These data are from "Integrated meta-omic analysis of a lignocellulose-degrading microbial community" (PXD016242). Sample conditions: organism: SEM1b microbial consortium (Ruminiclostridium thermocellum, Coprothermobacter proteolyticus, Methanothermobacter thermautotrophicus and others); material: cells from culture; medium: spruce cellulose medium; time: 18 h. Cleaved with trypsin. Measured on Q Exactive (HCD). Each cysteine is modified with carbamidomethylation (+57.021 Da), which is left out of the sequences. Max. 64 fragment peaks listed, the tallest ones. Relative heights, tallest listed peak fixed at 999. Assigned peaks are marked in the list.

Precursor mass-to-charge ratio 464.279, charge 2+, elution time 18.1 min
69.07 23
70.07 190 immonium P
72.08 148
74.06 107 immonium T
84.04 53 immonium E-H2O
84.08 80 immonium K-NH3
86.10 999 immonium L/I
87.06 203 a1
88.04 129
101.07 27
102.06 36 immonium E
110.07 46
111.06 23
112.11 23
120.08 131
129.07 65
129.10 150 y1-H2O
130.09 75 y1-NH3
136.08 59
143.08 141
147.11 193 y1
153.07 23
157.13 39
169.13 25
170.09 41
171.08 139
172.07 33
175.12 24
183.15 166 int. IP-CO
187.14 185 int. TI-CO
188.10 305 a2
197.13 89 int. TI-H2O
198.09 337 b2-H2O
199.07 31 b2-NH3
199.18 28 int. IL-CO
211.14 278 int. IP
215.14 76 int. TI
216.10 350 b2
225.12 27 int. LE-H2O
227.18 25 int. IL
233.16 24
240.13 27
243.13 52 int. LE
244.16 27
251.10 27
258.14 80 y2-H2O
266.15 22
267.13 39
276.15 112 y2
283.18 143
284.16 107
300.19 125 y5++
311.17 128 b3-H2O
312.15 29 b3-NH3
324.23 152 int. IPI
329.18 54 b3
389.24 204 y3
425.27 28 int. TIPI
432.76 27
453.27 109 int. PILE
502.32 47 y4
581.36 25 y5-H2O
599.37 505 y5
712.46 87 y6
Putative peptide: NTIPILEK, firm
Modified residues: none
Calculated monoisotopic mass: 926.5437 Da
Matched intensity: 78%
Cleavages seen: 6 of 7
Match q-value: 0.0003
Source protein: Glycosyl transferase group 1 (Cthe_3114, A3DK30)
Location: 148-155
Measured neutral mass: 926.543 Da
Order not shown by the fragments: N1-T2